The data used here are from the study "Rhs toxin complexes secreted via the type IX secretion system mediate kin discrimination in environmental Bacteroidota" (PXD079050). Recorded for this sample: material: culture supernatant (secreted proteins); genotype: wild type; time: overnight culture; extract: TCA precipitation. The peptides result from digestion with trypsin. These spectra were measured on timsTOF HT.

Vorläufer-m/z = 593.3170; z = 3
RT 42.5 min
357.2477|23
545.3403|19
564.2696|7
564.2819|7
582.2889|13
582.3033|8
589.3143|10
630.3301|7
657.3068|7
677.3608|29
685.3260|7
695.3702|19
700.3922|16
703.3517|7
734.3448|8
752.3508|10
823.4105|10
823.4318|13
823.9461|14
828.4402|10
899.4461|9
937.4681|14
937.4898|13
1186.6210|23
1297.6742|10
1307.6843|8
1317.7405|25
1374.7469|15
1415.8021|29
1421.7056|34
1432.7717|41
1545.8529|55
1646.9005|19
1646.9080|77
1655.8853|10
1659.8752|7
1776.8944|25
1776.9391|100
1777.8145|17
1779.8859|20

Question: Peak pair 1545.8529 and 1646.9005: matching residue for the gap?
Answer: Between the peaks lies a gap of 101.0476, matching threonine (T), for which the residue mass is 101.0477.

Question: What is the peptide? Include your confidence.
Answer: MTLDKVFDKVEDPIK (prob. 99%)

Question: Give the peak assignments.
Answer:
  357.25 y3
  700.39 y6
  1317.74 y11
  1432.77 y12
  1545.85 y13
  1646.90 y14
  823.95 y14²⁺
  589.31 b10²⁺
  1421.71 b12

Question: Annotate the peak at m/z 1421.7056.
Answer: m/z: 1421.7056 | Ion: b12 | Description: the first 12 residues (MTLDKVFDKVED), charge 1+